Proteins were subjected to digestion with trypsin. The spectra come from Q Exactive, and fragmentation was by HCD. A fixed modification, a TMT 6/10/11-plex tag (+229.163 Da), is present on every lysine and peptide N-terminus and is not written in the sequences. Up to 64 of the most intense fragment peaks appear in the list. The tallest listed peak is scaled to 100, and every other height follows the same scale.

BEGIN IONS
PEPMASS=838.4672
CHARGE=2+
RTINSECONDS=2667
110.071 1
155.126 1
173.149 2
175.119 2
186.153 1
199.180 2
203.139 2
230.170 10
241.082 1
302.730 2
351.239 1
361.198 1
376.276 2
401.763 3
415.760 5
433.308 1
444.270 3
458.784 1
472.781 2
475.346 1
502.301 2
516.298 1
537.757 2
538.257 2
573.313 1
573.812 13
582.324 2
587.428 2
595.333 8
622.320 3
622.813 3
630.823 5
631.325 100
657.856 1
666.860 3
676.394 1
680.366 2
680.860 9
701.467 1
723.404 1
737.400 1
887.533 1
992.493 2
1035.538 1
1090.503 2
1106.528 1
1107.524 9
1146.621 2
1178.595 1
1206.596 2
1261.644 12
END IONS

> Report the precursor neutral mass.
1674.920 Da, i.e. (m/z − 1.00728) × 2.

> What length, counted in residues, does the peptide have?
12 residues in total.

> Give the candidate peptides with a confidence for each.
KNEGGSDDVIIA - 99%

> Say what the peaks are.
203.139 y2+
587.428 b1+
701.467 b2+
887.533 b4+
516.298 b6++
1146.621 b7+
573.812 b7++
1261.644 b8+
631.325 b8++
680.860 b9++
737.400 b10++
622.320 b8-H2O++
622.813 b8-NH3++
230.170 cleaved tag

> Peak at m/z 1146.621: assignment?
The peak at m/z 1146.621 comes from b7+, that is, the first 7 residues (KNEGGSD), charge 1+.

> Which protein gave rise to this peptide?
Seed biotin-containing protein SBP65 (KIW84_057599, A0A9D4X1H4, Pisum sativum), residues 568 to 579.

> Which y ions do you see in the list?
y2.

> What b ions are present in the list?
b1, b2, b4, b6, b7, b8, b9 and b10.